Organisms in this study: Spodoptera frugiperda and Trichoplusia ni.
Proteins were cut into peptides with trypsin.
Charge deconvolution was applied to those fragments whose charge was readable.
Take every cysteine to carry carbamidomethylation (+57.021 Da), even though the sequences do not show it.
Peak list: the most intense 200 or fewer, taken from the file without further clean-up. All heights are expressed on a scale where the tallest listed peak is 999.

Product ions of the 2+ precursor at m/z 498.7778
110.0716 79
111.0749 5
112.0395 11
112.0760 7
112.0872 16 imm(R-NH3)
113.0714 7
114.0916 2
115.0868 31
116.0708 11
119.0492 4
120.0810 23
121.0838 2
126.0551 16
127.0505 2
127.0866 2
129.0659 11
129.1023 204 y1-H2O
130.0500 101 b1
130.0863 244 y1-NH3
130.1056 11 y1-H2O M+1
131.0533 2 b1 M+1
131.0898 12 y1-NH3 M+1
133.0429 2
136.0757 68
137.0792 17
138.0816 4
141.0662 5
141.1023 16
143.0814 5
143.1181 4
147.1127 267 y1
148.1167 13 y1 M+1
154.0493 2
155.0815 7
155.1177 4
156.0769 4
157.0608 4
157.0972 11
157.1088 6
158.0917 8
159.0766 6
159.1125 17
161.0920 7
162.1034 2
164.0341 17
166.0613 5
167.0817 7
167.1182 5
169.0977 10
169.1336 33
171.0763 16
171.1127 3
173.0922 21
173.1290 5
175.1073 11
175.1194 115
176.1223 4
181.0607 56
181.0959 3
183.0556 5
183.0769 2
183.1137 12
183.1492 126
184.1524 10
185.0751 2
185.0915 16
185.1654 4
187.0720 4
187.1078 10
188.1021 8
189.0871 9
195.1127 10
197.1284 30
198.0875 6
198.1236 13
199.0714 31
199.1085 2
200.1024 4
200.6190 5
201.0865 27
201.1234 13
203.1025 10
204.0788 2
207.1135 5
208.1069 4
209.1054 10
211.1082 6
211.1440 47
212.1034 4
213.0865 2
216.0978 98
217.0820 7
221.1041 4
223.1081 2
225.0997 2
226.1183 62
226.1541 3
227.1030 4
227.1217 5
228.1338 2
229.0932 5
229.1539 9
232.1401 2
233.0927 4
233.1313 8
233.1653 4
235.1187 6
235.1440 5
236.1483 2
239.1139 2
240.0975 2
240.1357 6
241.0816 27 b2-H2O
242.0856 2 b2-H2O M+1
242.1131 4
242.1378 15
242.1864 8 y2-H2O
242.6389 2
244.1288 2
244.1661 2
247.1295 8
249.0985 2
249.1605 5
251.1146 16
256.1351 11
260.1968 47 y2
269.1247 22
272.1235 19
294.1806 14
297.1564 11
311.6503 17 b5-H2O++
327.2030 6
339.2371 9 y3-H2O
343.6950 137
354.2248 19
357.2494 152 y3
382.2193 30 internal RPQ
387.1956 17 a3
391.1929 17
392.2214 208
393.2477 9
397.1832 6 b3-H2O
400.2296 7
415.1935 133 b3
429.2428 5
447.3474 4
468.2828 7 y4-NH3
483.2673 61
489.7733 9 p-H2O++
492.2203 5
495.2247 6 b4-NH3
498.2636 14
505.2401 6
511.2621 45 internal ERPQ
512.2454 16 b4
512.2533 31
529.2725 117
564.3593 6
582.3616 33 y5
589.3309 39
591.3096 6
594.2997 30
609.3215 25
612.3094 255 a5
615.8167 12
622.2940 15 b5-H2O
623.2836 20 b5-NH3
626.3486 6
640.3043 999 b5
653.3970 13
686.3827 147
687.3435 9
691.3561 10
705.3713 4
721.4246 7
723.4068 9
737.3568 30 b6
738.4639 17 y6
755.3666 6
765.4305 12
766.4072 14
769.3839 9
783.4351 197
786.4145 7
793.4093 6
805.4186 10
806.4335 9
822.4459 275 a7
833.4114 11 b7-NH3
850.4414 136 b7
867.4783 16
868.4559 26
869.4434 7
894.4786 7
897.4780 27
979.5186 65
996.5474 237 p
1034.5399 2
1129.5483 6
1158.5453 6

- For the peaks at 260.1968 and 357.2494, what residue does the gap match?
  Measured gap 97.0526 versus residue mass 97.0528: a match to proline (P).

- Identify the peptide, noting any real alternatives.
  [Acetyl]-SERPQPLK
Estimated confidence: 99%

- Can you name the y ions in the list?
  y1, y2, y3, y5 and y6.

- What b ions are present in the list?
  b1, b3, b4, b5, b6 and b7.

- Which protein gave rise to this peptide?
  sphinganine-1-phosphate aldolase (SFRICE_005339, A0A2H1VXE7, Spodoptera frugiperda), residues 2 to 9; number of other genes with the same peptide: 2.

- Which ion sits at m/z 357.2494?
  The annotation at m/z 357.2494 is y3, which stands for the last 3 residues (PLK), charge 1+.